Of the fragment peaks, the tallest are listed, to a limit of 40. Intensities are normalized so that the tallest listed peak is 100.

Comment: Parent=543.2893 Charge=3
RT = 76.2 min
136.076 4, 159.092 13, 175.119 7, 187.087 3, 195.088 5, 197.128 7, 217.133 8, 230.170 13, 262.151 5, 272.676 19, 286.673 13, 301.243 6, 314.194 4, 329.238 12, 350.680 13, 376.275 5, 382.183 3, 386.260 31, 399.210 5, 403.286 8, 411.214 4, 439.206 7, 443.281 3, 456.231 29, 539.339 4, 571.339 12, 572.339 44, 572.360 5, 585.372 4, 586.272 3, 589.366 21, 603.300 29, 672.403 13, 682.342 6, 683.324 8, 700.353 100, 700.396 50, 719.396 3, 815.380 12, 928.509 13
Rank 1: [TMT6plex]-VGWQIDPFGHSR
Probability: 0.99
Other candidates: -
Theoretical neutral mass: 1626.8470 Da; Precursor error: -0.5 ppm; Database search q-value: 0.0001
Peaks accounted for:
imm(W)	159.092
y1	175.119
internal-GH	195.088
whole tag	230.170
y2	262.151
a1	301.243
b1	329.238
y6++	350.680
y3-NH3	382.183
b2	386.260
y3	399.210
y4-NH3	439.206
y4	456.231
b3	572.339
y5-NH3	586.272
y5	603.300
a4	672.403
y6-H2O	682.342
y6-NH3	683.324
y6	700.353
b4	700.396
y7	815.380
b6	928.509

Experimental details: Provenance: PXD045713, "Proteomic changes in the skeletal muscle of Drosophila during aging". Organism of origin: Drosophila melanogaster. The sample: run type: fraction series; strain: w1118; material: thorax (skeletal muscle), male; mixed conditions: age 1 week and 8 weeks; fraction: 6. Cleaved with trypsin. Spectra from Orbitrap Fusion, fragmentation method HCD.